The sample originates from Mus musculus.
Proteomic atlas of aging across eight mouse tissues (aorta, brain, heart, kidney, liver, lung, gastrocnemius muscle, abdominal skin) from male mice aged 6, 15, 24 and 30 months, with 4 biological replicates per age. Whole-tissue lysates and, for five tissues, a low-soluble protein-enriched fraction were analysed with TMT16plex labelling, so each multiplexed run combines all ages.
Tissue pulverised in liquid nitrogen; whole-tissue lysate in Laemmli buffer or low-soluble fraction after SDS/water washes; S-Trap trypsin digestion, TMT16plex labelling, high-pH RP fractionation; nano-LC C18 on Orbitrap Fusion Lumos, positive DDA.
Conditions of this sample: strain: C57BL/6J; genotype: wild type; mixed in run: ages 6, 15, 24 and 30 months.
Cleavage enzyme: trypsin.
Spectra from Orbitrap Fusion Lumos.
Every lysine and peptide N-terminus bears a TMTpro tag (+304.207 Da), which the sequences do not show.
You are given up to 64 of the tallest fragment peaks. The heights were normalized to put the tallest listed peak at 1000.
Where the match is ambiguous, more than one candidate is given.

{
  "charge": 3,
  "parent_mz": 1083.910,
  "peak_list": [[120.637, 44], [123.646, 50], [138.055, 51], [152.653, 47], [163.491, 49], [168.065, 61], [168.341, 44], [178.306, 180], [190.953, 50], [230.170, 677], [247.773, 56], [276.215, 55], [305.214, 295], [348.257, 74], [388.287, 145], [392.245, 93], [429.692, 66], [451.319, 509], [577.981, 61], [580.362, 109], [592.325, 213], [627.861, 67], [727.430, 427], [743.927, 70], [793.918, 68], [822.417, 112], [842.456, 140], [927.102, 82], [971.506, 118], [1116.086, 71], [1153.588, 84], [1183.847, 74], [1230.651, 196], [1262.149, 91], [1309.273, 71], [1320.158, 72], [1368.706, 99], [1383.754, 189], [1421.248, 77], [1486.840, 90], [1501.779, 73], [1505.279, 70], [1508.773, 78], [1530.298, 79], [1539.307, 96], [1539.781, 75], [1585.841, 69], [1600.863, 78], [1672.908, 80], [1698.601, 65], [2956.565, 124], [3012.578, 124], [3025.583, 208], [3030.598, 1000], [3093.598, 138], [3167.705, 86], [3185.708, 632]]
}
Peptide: SAETEKEMANM[+15.9949]KEDFEK
How sure: high
Lower-ranked matches: SAETEKEM[+15.9949]ANMKEDFEK (very low)
Too few site-determining ions to place the modification firmly.
Formula: C115[13C]28H233N25[15N]8O46S2
Theoretical neutral mass: 3248.7051 Da
Intensity explained: 31%
Cleavages seen: 11 of 16
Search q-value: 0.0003
Taxon: Mus musculus
Observed mass: 3248.708 Da
Assigned peaks, assuming the first: intact tag = 305.214 | b1+ = 392.245 | y1+ = 451.319 | y2+ = 580.362 | b3+ = 592.325 | b6++ = 627.861 | y3+ = 727.430 | b5+ = 822.417 | y4+ = 842.456 | y5+ = 971.506 | b14++ = 1262.149 | b7+ = 1383.754 | y7-CH4SO+ = 1486.840 | b9+ = 1585.841